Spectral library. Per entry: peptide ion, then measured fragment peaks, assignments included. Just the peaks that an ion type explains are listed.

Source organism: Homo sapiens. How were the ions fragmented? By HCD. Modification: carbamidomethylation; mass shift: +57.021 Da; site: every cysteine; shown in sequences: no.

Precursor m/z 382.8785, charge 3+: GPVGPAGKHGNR
110.07	49	immonium H
127.09	100	a2
155.08	86	b2
158.09	7	y1-NH3
175.12	53	y1
226.12	17	internal GPA
242.13	24	y4^2
346.18	28	y3
370.20	6	y7^2
418.73	26	y8^2
447.24	61	y9^2
483.24	44	y4
496.77	8	y10^2
611.33	6	y5
668.36	41	y6
739.40	39	y7
Reliability: 0.99

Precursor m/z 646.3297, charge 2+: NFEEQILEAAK
101.07	12	immonium Q
102.06	18	immonium E
120.08	97	immonium F
129.10	18	y1-H2O
130.09	10	y1-NH3
147.11	19	y1
201.12	7	y2-NH3
215.14	5	internal LE-CO
218.15	18	y2
227.18	5	internal IL
234.12	100	a2
240.10	6	internal EQ-H2O
242.15	5	internal QI
243.13	11	internal LE
245.09	16	b2-NH3
249.12	9	internal FE-CO
258.11	12	internal EQ
262.12	28	b2
277.12	7	internal FE
289.19	23	y3
314.17	6	internal LEA
369.14	14	internal EEQ-H2O
374.14	5	b3-NH3
387.15	13	internal EEQ
391.16	13	b3
400.22	7	y4-H2O
418.23	19	y4
500.23	7	internal EEQI
531.31	24	y5
644.40	12	y6
755.43	6	y7-NH3
772.46	8	y7
901.50	17	y8
1030.54	15	y9
Reliability: 0.99

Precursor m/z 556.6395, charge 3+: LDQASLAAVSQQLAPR
143.12	18	internal AV-CO
157.13	20	internal LA-CO
171.11	17	internal AV
175.12	46	y1
185.13	19	internal LA
187.11	11	internal VS
200.10	7	internal QA
201.12	32	a2
216.10	30	internal SQ
229.12	22	b2
242.15	38	internal QL
244.09	19	internal DQ
255.14	37	y2-NH3
257.12	6	internal QQ
272.17	63	y2
313.19	13	internal QLA
315.13	15	internal DQA
343.21	72	y3
344.16	14	internal SQQ
357.17	7	b3
456.29	75	y4
497.23	11	b5-H2O
515.25	6	b5
584.35	71	y5
681.35	15	b7-H2O
695.38	23	y6-NH3
699.37	18	b7
712.41	37	y6
752.40	11	b8-H2O
770.40	13	b8
782.42	18	y7-NH3
799.44	100	y7
898.51	23	y8
969.54	19	y9
Reliability: 0.99